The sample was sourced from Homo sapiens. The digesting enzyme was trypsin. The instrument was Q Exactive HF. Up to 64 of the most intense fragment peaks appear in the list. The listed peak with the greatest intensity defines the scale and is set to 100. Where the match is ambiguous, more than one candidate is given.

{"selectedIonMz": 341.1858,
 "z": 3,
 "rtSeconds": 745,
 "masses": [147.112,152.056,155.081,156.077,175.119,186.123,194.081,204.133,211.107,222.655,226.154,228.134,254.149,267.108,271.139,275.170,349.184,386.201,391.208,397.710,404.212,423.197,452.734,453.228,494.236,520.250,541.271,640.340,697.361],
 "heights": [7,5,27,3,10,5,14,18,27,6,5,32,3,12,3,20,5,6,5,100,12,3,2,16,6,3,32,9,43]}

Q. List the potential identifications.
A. VQPGVHEAGK (confidence 99%)

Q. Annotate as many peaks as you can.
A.
- y1 +K, 147.11
- y2 +G, 204.13
- y3 +A, 275.17
- y4 +E, 404.21
- y5 +H, 541.27
- y5^2, 271.14
- y6 +V, 640.34
- y7 +G, 697.36
- y7^2, 349.18
- y8^2 +P, 397.71
- b2 +VQ, 228.13
- y2-H2O, 186.12
- y4-H2O, 386.20
- y9-H2O^2, 452.73
- y9-NH3^2, 453.23
- b2-NH3, 211.11
- internal-PG, 155.08
- internal-PGV, 254.15
- internal-HE, 267.11
- internal-PGVH, 391.21
- internal-GVHE, 423.20
- internal-PGVHE, 520.25

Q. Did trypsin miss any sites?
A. None were missed.

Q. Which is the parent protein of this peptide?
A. Suprabasin (SBSN, Q6UWP8), residues 444 to 453.

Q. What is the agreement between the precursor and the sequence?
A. Calculated m/z 341.1857 implies an error of +0.3 ppm.